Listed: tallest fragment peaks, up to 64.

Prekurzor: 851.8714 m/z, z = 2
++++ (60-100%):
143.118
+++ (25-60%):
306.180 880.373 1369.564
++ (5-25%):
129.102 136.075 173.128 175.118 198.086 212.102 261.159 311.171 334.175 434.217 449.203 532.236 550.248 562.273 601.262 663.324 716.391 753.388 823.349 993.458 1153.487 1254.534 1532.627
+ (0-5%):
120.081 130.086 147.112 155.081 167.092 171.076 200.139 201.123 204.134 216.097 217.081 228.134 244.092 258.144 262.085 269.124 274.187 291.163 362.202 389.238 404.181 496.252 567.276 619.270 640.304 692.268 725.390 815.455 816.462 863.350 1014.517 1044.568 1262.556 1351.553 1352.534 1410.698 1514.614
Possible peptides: {"(+57.02)-IYDTC(+57.02)IGC(+57.02)TQC(+57.02)VR": "75%"}
Precursor neutral mass: 1701.728 Da
Ions assigned:
  136.08 Imm-Y
  143.12 a1
  175.12 y1
  217.08 internal DT
  262.09 internal TC(+57.02)
  274.19 y2
  306.18 a2
  334.18 b2
  434.22 y3
  449.20 b3
  532.24 b4-H2O
  550.25 b4
  562.27 y4
  663.32 y5
  692.27 b5-H2O
  863.35 y7-NH3
  880.37 b7
  993.46 y8
  1153.49 y9
  1254.53 y10
  1351.55 y11-H2O
  1352.53 y11-NH3
  1369.56 y11
  1514.61 y12-H2O
  1532.63 y12

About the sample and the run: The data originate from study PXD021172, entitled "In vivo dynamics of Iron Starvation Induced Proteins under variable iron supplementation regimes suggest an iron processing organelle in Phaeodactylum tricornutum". The origin of the sample is Phaeodactylum tricornutum. Sample conditions: material: cells. The peptides result from digestion with trypsin. The instrument was Q Exactive Plus.